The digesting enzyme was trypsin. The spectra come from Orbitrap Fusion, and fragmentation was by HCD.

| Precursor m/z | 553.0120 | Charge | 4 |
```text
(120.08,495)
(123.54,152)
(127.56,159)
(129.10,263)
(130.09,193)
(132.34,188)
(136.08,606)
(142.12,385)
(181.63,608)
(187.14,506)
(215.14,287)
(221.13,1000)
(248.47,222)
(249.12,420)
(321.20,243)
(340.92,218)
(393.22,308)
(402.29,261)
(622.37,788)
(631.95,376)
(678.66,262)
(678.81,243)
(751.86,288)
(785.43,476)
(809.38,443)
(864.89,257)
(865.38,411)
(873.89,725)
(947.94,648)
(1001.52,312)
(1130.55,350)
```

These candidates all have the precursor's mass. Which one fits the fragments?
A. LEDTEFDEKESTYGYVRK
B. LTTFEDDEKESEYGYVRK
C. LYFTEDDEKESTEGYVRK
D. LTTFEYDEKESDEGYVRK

It's B: LTTFEDDEKESEYGYVRK. Matching the b and y ions to the spectrum gives 4 for A, 11 for B, 2 for C and 6 for D.

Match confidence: 99%
Annotation: imm. F at 120.08 | y1-H2O at 129.10 | y1-NH3 at 130.09 | imm. Y at 136.08 | a2 at 187.14 | b2 at 215.14 | TF-CO internal at 221.13 | TF internal at 249.12 | y6++ at 393.22 | y3 at 402.29 | y5 at 622.37 | y15+++ at 631.95 | y12++ at 751.86 | y6 at 785.43 | y13++ at 809.38 | y14-H2O++ at 864.89 | y14-NH3++ at 865.38 | y14++ at 873.89 | y8 at 1001.52 | y9 at 1130.55